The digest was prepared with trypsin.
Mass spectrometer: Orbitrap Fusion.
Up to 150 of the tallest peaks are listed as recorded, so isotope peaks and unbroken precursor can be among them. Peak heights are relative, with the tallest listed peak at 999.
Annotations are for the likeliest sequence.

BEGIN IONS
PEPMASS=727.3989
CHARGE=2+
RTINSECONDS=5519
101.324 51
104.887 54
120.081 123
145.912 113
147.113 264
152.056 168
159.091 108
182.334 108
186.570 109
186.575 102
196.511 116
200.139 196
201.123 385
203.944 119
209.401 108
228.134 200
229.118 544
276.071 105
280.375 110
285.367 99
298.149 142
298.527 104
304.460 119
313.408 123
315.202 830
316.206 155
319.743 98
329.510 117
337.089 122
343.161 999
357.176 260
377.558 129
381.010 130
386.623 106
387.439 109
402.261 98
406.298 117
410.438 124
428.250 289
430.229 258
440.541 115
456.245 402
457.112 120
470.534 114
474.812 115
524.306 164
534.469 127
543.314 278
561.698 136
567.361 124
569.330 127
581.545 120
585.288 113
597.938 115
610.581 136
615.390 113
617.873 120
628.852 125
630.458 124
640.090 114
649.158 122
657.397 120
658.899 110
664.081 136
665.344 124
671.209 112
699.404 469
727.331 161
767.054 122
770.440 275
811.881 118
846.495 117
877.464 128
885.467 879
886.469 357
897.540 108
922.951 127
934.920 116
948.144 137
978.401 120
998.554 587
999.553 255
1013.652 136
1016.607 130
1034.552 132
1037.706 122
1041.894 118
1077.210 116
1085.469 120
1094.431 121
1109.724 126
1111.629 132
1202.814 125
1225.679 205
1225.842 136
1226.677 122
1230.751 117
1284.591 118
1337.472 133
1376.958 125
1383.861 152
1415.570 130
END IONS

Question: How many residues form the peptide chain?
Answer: 14 amino acid residues.

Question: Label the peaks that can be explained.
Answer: 147.113 is y1+, 315.202 is y3+, 430.229 is y4+, 543.314 is y5+, 699.404 is y7+, 770.440 is y8+, 885.467 is y9+, 998.554 is y10+, 1111.629 is y11+, 1225.679 is y12+, 229.118 is b2+, 343.161 is b3+, 456.245 is b4+, 569.330 is b5+, 200.139 is y2-H2O+, 201.123 is a2+, 428.250 is a4+, 228.134 is AGV internal, 357.176 is ENL internal, 316.206 is y3+ 13C, 886.469 is y9+ 13C, 999.553 is y10+ 13C, 1226.677 is y12+ 13C

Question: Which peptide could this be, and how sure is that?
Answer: VENLLDAGVIDPAK
Confidence in the match: 99%

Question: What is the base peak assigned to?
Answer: Ion b3+ is the peak at m/z 343.161: the first 3 residues (VEN), charge 1+.